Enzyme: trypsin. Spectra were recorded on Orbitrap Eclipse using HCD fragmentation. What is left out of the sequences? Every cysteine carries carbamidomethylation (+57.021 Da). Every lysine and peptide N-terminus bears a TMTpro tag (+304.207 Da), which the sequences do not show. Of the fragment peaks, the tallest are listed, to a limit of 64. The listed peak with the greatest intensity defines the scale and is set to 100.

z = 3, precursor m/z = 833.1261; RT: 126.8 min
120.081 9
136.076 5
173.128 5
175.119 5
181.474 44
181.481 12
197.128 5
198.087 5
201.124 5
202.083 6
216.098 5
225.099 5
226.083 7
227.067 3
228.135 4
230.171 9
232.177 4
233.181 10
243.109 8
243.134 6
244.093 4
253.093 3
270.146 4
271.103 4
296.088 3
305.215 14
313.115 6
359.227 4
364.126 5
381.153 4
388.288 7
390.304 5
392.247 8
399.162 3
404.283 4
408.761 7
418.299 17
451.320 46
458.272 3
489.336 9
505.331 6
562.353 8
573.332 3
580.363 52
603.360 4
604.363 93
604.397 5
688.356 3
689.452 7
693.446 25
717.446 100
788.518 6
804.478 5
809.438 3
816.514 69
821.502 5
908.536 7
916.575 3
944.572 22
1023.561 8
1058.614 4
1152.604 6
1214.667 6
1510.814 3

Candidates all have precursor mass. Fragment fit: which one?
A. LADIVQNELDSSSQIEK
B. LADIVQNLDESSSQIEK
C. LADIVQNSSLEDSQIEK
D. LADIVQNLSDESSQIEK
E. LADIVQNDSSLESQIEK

Candidate C. The counts of b and y ions that match are 12 for A, 12 for B, 14 for C, 12 for D and 12 for E.

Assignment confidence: 99%
Peak identities: y1 at 451.320; y2 at 580.363; y3 at 693.446; y4 at 821.502; y5 at 908.536; y6 at 1023.561; y7 at 1152.604; b1 at 418.299; b2 at 489.336; b3 at 604.363; b4 at 717.446; b5 at 816.514; b6 at 944.572; b7 at 1058.614; y2-H2O at 562.353; y4-NH3 at 804.478; b9-H2O at 1214.667; a1 at 390.304; a4 at 689.452; a5 at 788.518; a6 at 916.575; SL-CO internal at 173.128; SQ-H2O internal at 198.087; SL internal at 201.124; NS internal at 202.083; SQ internal at 216.098; VQ internal at 228.135; QN internal at 243.109; LE internal at 243.134; intact tag at 305.215